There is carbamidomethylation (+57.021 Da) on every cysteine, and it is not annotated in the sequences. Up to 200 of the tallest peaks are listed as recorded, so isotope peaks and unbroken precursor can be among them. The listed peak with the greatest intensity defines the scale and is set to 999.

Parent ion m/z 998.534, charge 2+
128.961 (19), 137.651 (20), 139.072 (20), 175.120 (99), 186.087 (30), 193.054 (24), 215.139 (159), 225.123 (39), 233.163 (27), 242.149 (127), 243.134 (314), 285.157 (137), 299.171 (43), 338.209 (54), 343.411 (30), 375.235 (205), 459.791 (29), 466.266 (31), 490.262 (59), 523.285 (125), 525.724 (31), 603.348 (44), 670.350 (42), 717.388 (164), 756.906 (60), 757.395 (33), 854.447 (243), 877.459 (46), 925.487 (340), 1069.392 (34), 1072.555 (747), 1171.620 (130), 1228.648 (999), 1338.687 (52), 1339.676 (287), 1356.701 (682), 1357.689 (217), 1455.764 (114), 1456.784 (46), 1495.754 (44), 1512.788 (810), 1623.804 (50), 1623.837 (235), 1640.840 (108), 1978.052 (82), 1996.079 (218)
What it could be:
- ELLQGVQGVFAHNLDSLR (confident)
Mods: none
Protein match: Dynactin subunit 2 isoform X1 (LOC113502115, A0A7E5WGN2)
Residues: 337-354
Residues whose order the peaks leave open: E1-L2, S16-L17
Peak annotations:
* 175.120 = y1
* 375.235 = y3
* 490.262 = y4
* 603.348 = y5
* 717.388 = y6
* 854.447 = y7
* 925.487 = y8
* 1072.555 = y9
* 1171.620 = y10
* 1228.648 = y11
* 1356.701 = y12
* 1455.764 = y13
* 1512.788 = y14
* 756.906 = y14²⁺
* 1640.840 = y15
* 877.459 = y16²⁺
* 243.134 = b2
* 1338.687 = y12-H2O
* 1339.676 = y12-NH3
* 670.350 = y12-NH3²⁺
* 1495.754 = y14-NH3
* 1623.837 = y15-NH3
* 225.123 = b2-H2O
* 338.209 = b3-H2O
* 466.266 = b4-H2O
* 523.285 = b5-H2O
* 215.139 = a2
* 186.087 = int. QG
* 242.149 = int. LQ
* 285.157 = int. QGV
* 299.171 = int. LQG

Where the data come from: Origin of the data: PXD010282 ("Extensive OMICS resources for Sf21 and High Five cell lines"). The study covers Spodoptera frugiperda and Trichoplusia ni. The sample: strain: High Five; material: cells; extract: tryptic peptides, high pH reversed-phase prefractionated; method: MaxQuant Andromeda peak list, HCD FTMS. Peptides were generated by digestion with trypsin. Charge deconvolution was applied to those fragments whose charge was readable.